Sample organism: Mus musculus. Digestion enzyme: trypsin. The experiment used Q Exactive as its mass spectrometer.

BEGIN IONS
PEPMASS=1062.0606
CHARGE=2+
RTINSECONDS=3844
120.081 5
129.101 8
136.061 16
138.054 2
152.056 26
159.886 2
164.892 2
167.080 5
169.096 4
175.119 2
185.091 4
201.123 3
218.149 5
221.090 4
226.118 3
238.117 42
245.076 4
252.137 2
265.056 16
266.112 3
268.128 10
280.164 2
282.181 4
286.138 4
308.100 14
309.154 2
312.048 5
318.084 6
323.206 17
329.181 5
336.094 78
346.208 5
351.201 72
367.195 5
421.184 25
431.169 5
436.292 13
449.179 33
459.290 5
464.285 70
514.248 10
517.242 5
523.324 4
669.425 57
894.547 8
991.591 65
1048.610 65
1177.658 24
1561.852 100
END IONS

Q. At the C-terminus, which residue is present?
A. Lysine (K)

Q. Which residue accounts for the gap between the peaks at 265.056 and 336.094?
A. Spacing 71.038 -> alanine (A), residue mass 71.037.

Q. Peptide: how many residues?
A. Residues: 21.

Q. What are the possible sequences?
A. S[+79.9663]PALLPSTVEGPPGAPLLQAK
ID confidence: near certain

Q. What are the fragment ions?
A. y1-H2O = 129.101 | b2-H3PO4 = 167.080 | int. PA = 169.096 | int. PS = 185.091 | y2-NH3 = 201.123 | y2 = 218.149 | int. PGA = 226.118 | b3-H3PO4 = 238.117 | b2 = 265.056 | int. PST-H2O = 268.128 | int. PAL = 282.181 | int. PST = 286.138 | a3 = 308.100 | int. GPPG = 309.154 | b3-H2O = 318.084 | y3-NH3 = 329.181 | b3 = 336.094 | y3 = 346.208 | b4-H3PO4 = 351.201 | a4 = 421.184 | b4-H2O = 431.169 | b4 = 449.179 | y4 = 459.290 | b5-H3PO4 = 464.285 | int. PSTVE = 514.248 | int. PLLQA = 523.324 | y6 = 669.425 | y9 = 894.547 | y10 = 991.591 | y11 = 1048.610 | y12 = 1177.658 | y16 = 1561.852